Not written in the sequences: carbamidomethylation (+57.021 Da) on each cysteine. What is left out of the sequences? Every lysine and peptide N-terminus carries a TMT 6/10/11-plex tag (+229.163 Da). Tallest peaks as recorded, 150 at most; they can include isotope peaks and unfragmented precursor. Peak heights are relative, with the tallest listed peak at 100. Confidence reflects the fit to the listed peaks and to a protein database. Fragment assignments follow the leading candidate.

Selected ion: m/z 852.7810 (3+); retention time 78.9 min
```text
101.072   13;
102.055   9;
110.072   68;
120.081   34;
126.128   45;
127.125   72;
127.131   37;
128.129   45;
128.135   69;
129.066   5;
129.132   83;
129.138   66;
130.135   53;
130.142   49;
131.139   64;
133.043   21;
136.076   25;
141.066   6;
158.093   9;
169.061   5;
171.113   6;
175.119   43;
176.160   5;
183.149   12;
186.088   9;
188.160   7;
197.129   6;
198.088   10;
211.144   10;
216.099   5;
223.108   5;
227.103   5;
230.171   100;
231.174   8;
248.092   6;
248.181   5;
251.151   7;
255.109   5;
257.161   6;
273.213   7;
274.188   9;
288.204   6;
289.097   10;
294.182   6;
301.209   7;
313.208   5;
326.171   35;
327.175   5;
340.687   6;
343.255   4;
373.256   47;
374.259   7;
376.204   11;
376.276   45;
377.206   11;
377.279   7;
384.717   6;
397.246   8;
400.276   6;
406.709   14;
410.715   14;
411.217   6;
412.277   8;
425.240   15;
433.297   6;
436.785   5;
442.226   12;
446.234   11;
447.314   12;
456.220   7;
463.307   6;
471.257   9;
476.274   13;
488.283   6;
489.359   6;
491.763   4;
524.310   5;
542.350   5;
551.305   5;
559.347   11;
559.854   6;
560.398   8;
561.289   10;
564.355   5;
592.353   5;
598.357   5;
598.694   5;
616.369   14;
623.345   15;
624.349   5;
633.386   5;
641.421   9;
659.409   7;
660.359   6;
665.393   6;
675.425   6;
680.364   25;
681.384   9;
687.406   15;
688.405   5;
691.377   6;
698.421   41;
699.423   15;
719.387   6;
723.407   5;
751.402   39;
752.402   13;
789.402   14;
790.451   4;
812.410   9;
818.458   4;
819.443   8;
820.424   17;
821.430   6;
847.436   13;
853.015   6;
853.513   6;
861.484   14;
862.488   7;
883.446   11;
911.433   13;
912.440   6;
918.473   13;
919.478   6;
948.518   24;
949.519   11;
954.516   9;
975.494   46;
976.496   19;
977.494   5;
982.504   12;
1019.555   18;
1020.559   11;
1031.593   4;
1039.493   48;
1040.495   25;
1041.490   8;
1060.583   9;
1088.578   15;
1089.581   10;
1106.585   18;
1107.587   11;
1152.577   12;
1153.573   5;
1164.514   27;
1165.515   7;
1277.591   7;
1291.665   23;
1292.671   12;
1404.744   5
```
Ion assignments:
mz,ion
101.07,imm(Q)
120.08,imm(F)
126.13,reporter ion
127.13,reporter ion
127.13,reporter ion
128.13,reporter ion
128.14,reporter ion
129.13,reporter ion
129.14,reporter ion
130.14,reporter ion
130.14,reporter ion
131.14,reporter ion
133.04,imm(C(cam))
136.08,imm(Y)
158.09,y1-NH3
175.12,y1
230.17,intact tag
231.17,intact tag isotope
257.16,y2-NH3
274.19,y2
289.10,int(GAC)
326.17,int(PLD)
327.18,int(PLD) isotope
373.26,y3
374.26,y3 isotope
377.21,b1
412.28,b2-CH4SO
425.24,int(PLDV)
471.26,y4-NH3
476.27,b2
488.28,y4
524.31,int(PLDVV)
559.35,b3-CH4SO
616.37,b4-CH4SO
623.35,b3
624.35,b3 isotope
680.36,b4
687.41,b5-CH4SO
688.41,b5-CH4SO isotope
698.42,y6
699.42,y6 isotope
723.41,a5
751.40,b5
752.40,b5 isotope
847.44,b6-CH4SO
861.48,y7
862.49,y7 isotope
911.43,b6
912.44,b6 isotope
918.47,b7-CH4SO
919.48,b7-CH4SO isotope
948.52,y8
949.52,y8 isotope
975.49,b8-CH4SO
976.50,b8-CH4SO isotope
977.49,b8-CH4SO 2nd isotope
1019.56,y9
1020.56,y9 isotope
1039.49,b8
1040.50,b8 isotope
1041.49,b8 2nd isotope
1088.58,y10-H2O
1089.58,y10-H2O isotope
1106.59,y10
1107.59,y10 isotope
1152.58,b9
1153.57,b9 isotope
1291.67,y12
1292.67,y12 isotope
1404.74,y13
Top candidate: M(ox)VFGACAGLIGQSASYPLDVVR
Posterior probability: 0.99
Mods: oxidation on M1
Chemical formula: C110[13C]4H183N28[15N]O33S2
Theoretical neutral mass: 2555.3079 Da
Error: +5.2 ppm
Matched intensity: 70%
Protein: Mitochondrial coenzyme A transporter SLC25A42 (Slc25a42, Q8R0Y8)
Protein positions: 230-251
Organism: Mus musculus
Observed mass: 2555.321 Da
Residues the ladder does not order: A7-G8, G11-Q12, P17-L18

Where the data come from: Sampled organism(s): Mus musculus. Experimental condition: material: skeletal muscle. The enzyme used for digestion was trypsin. Instrument | Q Exactive HF.